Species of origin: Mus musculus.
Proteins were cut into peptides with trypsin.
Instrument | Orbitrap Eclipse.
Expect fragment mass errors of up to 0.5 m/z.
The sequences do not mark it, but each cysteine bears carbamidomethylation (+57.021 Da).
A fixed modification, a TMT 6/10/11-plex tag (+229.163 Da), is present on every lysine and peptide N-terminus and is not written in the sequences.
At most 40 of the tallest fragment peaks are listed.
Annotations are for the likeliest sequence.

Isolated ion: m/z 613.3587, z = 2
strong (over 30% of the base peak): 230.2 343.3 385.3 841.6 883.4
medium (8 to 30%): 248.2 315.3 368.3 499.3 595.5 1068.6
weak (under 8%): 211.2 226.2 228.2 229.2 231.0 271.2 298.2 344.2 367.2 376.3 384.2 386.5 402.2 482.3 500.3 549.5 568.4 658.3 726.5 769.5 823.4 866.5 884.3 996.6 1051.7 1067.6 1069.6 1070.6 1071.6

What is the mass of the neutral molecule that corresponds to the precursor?
M = (m/z − 1.00728) × 2 = 1224.703 Da.

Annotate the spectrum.
y3 at 385.3; y6 at 658.3; y8 at 883.4; b1 at 343.3; b3 at 568.4; b5 at 726.5; b6 at 841.6; b8 at 1051.7; y2-NH3 at 271.2; y3-H2O at 367.2; y3-NH3 at 368.3; y4-H2O at 482.3; y8-NH3 at 866.5; a1 at 315.3; y3 iso1 at 386.5; y8 iso1 at 884.3

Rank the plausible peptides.
LPQGTDPLR (secure, 99%)

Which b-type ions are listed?
b1, b3, b5, b6 and b8.